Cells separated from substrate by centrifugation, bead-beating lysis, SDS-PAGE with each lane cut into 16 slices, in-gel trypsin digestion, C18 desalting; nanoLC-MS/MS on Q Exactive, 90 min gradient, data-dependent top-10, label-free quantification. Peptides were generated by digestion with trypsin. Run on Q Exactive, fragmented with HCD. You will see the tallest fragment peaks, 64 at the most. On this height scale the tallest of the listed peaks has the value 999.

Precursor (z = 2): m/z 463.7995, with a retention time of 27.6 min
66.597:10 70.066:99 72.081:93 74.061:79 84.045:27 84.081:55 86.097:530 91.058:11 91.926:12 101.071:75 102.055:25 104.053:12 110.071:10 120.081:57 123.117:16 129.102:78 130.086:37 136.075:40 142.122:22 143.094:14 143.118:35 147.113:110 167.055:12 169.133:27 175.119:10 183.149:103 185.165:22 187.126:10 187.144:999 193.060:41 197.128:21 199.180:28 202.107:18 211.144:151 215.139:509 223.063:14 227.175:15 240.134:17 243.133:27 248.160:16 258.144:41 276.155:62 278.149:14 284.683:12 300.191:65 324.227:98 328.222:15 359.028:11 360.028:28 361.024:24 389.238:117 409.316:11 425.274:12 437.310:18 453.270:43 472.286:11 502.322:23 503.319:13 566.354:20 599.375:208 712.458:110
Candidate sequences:
1. LPTLELLK	85%
Formula: C44H79N9O12 | Monoisotopic mass: 925.5848 Da | Precursor error: -0.4 ppm | Backbone bonds with an ion: 3 of 7 | From protein: RNA polymerase sigma factor SigI6 (sigI6, A3DH98) | Position in protein: 201-208 | Order not fixed by the main ion series: L1-P2, T3-L4, E5-L7
Identified fragments:
66.597 10 unknown
70.066 99 immonium P
72.081 93 unknown
74.061 79 immonium T
84.045 27 immonium E-H2O
84.081 55 immonium K-NH3
86.097 530 immonium L/I
91.058 11 unknown
91.926 12 unknown
101.071 75 unknown
102.055 25 immonium E
104.053 12 unknown
110.071 10 unknown
120.081 57 unknown
123.117 16 unknown
129.102 78 y1-H2O
130.086 37 y1-NH3
136.075 40 unknown
142.122 22 unknown
143.094 14 unknown
143.118 35 unknown
147.113 110 y1
167.055 12 unknown
169.133 27 unknown
175.119 10 unknown
183.149 103 a2
185.165 22 unknown
187.126 10 unknown
187.144 999 unknown
193.060 41 unknown
197.128 21 unknown
199.180 28 unknown
202.107 18 unknown
211.144 151 b2
215.139 509 unknown
223.063 14 unknown
227.175 15 unknown
240.134 17 unknown
243.133 27 unknown
248.160 16 unknown
258.144 41 unknown
276.155 62 unknown
278.149 14 unknown
284.683 12 unknown
300.191 65 unknown
324.227 98 unknown
328.222 15 unknown
359.028 11 unknown
360.028 28 unknown
361.024 24 unknown
389.238 117 unknown
409.316 11 unknown
425.274 12 b4
437.310 18 unknown
453.270 43 unknown
472.286 11 unknown
502.322 23 y4
503.319 13 unknown
566.354 20 unknown
599.375 208 unknown
712.458 110 unknown